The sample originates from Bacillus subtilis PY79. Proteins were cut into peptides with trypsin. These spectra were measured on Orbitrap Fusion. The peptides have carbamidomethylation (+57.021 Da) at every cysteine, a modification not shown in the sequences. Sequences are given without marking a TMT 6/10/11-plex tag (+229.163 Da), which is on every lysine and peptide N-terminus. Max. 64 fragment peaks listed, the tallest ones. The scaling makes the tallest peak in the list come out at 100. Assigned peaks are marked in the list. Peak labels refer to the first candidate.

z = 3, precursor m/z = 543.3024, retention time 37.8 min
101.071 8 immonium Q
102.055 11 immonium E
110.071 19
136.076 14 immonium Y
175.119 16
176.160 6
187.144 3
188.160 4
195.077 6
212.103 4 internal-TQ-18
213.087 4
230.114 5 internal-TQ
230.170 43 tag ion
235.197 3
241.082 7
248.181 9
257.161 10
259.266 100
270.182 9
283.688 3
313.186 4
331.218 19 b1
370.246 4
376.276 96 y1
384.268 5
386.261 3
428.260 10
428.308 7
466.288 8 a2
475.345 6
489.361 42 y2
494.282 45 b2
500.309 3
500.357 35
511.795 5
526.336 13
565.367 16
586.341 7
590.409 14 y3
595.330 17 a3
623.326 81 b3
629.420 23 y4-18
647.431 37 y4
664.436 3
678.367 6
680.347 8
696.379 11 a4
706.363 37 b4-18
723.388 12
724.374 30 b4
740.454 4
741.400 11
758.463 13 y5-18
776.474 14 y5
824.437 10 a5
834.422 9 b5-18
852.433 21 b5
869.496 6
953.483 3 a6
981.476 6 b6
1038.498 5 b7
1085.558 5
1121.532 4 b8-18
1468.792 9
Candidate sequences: {"TYETQEGTLK": "99%"}
Modifications: only the fixed ones
Molecular formula: C66[13C]8H120N14[15N]2O24
Precursor mass error: -1.0 ppm
Matched intensity: 62%
Precursor neutral mass: 1626.885 Da
Residues the ladder does not order: none